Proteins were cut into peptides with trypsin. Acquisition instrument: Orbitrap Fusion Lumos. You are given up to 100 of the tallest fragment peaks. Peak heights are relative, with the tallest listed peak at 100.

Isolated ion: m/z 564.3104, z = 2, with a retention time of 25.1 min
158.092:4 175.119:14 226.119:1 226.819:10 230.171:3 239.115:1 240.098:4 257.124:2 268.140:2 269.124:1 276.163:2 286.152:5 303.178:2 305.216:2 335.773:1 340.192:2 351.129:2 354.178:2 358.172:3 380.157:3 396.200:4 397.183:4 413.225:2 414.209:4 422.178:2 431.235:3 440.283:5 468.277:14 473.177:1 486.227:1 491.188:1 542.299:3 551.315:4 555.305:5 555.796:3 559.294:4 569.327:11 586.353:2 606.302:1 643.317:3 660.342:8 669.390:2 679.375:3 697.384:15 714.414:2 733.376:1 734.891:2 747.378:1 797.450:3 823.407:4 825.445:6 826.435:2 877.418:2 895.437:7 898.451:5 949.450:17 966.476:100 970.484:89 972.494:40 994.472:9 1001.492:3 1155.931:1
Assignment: [TMTpro]-YTQQAGR - more likely than not
Neutral mass: 1126.606 Da
Peak identities: b3 (697.384); y1 (175.119); b1 (468.277); b2 (569.327); y6 (660.342); b4 (825.445); y3-NH3 (286.152); precursor-H2O++ (555.305); a1 (440.283); y1-NH3 (158.092); y4-NH3 (414.209); y5 (559.294); b2-H2O (551.315); int TQQ (358.172); b3-H2O (679.375); y6-NH3 (643.317); y4 (431.235); precursor-NH3++ (555.796); a4 (797.450); intact tag (305.216); int QAG (257.124); a3 (669.390); y3 (303.178); y4-H2O (413.225)